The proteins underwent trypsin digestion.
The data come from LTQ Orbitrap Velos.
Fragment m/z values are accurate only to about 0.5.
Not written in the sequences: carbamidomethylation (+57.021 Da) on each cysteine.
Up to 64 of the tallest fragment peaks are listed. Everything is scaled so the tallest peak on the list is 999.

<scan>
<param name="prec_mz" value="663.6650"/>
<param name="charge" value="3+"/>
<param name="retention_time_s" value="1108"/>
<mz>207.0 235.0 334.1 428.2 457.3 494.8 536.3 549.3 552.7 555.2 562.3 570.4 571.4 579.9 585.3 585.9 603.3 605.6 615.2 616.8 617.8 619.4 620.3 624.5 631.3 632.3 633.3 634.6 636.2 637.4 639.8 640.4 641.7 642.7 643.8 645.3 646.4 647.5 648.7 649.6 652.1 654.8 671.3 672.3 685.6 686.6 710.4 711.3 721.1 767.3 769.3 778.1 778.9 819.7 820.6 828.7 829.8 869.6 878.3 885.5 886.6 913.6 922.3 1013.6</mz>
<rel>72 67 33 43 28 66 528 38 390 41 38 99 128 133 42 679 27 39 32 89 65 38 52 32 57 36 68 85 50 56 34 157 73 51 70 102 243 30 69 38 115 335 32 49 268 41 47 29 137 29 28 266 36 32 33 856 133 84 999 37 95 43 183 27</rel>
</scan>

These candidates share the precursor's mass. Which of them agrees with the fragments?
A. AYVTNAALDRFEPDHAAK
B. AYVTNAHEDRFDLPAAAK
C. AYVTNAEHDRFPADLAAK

Answer: B

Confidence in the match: 0.99
Annotation:
y(16)++: 878.3
y(15)++: 828.7
y(16)+++: 585.9
y(10)++: 552.7
y(7) or y(12)++: 685.6
y(14)++: 778.1
b(17)++: 922.3
y(17)+++: 640.4
y(13)++: 721.1
y(6) or b(10)-H2O++: 570.4
b(8) or b(16)++: 886.6
y(11)++: 616.8
b(6): 620.3
b(12)++: 710.4
b(5): 549.3